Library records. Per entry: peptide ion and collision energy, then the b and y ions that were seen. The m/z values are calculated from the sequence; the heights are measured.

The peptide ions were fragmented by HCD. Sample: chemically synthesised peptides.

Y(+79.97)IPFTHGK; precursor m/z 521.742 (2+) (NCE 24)
341.193	10 (y3)
343.685	290 (y6 2+)
357.121	150 (b2)
400.227	10 (y7 2+)
442.241	20 (y4)
589.309	30 (y5)
686.362	999 (y6)

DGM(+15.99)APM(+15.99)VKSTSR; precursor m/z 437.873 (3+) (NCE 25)
173.056	90 (b2)
175.119	50 (y1)
289.666	20 (y5 2+)
320.091	140 (b3)
339.201	20 (y6 2+)
391.128	20 (b4)
412.718	40 (y7 2+)
450.231	100 (y4)
461.245	889 (y8 2+)
496.763	999 (y9 2+)
570.281	250 (y10 2+)
578.326	30 (y5)
598.792	290 (y11 2+)
635.216	10 (b6)
677.394	50 (y6)
734.285	10 (b7)
921.482	20 (y8)

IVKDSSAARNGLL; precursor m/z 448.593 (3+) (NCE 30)
132.102	999 (y1)
213.160	330 (b2)
456.282	90 (b4)
521.786	110 (b10 2+)
543.314	90 (b5)
550.296	989 (b11 2+)
566.309	270 (y11 2+)
572.352	90 (y5)
606.838	210 (b12 2+)
615.844	150 (y12 2+)
643.389	350 (y6)
714.426	150 (y7)
1003.517	170 (y10)
1099.585	110 (b11)

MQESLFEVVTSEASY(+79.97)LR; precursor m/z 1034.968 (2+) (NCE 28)
175.119	90 (y1)
260.106	300 (b2)
288.203	40 (y2)
389.149	240 (b3)
476.181	110 (b4)
531.233	90 (y3)
589.265	110 (b5)
618.265	130 (y4)
689.302	210 (y5)
736.333	70 (b6)
818.344	120 (y6)
865.376	110 (b7)
905.376	450 (y7)
964.444	140 (b8)
1006.424	999 (y8)
1063.513	70 (b9)
1105.493	949 (y9)
1204.561	559 (y10)
1333.604	360 (y11)
1480.672	719 (y12)
1680.788	150 (y14)
1809.831	100 (y15)

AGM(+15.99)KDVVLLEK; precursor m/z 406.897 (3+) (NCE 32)
129.066	110 (b2)
147.113	539 (y1)
251.665	50 (y4 2+)
260.115	80 (b5 2+)
276.101	90 (b3)
276.155	639 (y2)
309.649	30 (b6 2+)
389.239	789 (y3)
404.196	100 (b4)
472.295	30 (y8 2+)
502.324	999 (y4)
519.223	450 (b5)
574.323	40 (y10 2+)
601.392	240 (y5)
618.292	829 (b6)
700.460	40 (y6)
717.360	170 (b7)
815.487	80 (y7)
830.444	20 (b8)
943.582	40 (y8)

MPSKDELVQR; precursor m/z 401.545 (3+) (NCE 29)
175.119	220 (y1)
201.627	30 (y3 2+)
303.178	350 (y2)
402.246	589 (y3)
444.251	350 (y7 2+)
487.767	539 (y8 2+)
515.330	330 (y4)
536.293	999 (y9 2+)
644.373	440 (y5)
759.400	929 (y6)
801.381	30 (b7)
887.495	280 (y7)
974.527	460 (y8)